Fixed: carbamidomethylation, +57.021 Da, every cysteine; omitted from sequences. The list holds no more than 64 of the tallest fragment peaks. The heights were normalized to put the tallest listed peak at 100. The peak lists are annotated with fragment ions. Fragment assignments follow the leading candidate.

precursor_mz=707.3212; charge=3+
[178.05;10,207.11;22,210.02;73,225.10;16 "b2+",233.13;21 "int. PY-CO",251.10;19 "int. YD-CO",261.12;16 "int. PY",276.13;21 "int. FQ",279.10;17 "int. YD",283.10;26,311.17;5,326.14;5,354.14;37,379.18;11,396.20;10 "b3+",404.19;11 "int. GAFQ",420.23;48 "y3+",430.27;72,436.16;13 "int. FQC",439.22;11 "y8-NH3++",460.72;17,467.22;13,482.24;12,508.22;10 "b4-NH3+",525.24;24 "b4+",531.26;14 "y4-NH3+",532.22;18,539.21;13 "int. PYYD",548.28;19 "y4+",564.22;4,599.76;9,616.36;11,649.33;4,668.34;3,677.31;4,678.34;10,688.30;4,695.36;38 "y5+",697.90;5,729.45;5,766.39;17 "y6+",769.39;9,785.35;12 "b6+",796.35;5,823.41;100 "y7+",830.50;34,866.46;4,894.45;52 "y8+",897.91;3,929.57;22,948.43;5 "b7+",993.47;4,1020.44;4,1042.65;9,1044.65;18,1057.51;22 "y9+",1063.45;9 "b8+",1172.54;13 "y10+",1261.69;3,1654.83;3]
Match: SHK(carb)EPYYDYAGAFQCLK [0.90]
Mods: carbamylation on K3 | Bonds covered: 12 of 16

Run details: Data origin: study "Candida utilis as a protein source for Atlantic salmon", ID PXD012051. Organism(s): Salmo salar. Recorded for this sample: material: blood plasma. Digest: trypsin. Instrument of acquisition: Q Exactive.